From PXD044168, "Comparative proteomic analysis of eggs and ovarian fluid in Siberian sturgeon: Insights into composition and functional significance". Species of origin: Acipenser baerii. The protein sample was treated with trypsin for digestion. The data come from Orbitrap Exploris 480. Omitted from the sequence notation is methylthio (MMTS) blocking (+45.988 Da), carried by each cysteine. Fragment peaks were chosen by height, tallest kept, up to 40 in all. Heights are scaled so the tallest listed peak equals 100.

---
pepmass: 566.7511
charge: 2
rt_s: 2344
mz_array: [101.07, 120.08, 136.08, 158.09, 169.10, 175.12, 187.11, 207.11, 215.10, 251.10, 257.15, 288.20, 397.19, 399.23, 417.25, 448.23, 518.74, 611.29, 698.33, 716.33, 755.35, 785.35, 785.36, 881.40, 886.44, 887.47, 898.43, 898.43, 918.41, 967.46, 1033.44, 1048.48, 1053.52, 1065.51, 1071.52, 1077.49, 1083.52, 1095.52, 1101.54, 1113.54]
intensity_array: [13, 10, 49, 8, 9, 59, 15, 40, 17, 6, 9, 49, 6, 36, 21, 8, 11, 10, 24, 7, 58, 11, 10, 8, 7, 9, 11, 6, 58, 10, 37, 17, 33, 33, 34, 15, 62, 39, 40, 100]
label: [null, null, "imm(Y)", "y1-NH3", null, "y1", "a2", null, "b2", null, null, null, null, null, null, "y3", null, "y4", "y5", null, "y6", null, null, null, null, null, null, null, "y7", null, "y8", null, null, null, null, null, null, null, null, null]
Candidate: VDYGSYSWR
Certainty: 0.90
Alternative assignments: none in contention
Mods: none | Molecular formula: C52H69N13O16 | Precursor mass error: -9.6 ppm | Bond coverage: 7 of 8 | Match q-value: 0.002 | Protein match: Elongation factor 1-gamma-A-like (eef1g, A0AAD8CGI8) | Precursor neutral mass: 1131.488 Da | Order not fixed by the main ion series: S7-W8